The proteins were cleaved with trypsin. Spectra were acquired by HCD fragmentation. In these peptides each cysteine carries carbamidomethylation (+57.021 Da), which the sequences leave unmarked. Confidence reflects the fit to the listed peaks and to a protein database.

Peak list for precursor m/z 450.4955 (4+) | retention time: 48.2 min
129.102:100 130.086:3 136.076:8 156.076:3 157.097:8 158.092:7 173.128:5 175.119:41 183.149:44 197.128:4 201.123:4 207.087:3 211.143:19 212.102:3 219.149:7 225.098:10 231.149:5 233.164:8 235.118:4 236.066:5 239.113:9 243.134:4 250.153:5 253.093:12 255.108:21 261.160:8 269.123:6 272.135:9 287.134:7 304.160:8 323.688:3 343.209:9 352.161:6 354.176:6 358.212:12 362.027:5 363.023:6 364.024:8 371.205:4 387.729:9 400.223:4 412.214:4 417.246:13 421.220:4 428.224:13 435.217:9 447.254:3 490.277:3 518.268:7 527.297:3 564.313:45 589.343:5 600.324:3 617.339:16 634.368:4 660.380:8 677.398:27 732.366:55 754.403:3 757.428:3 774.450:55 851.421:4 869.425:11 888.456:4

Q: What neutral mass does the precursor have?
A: 1797.953 Da, the result of (m/z minus 1.00728) times 4.

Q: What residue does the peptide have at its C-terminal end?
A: That is arginine (R).

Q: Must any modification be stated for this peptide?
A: None.

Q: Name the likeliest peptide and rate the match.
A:
1) GVDRVFVDHPLFLER (prob. 99%)

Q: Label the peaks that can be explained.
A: a2 (129.10), b2 (157.10), y1-NH3 (158.09), y1 (175.12), int(PL-CO) (183.15), int(PL) (211.14), int(DH-CO) (225.10), int(LF-CO) (233.16), int(HP) (235.12), int(LE) (243.13), int(DH) (253.09), int(LF) (261.16), int(DR) (272.14), y2-NH3 (287.13), y2 (304.16), int(VDH) (352.16), int(PLF) (358.21), int(VDR) (371.21), y6++ (387.73), y3-NH3 (400.22), y3 (417.25), b4 (428.22), y7-H2O++ (447.25), int(DRVF) (518.27), b5 (527.30), y4 (564.31), precursor+++ (600.32), y5 (677.40), y6-NH3 (757.43), y6 (774.45), b8 (888.46)

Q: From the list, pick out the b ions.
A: b2, b4, b5 and b8.

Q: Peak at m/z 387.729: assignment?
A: The ion y6++ gives the peak at m/z 387.729; it corresponds to the last 6 residues (PLFLER), charge 2+.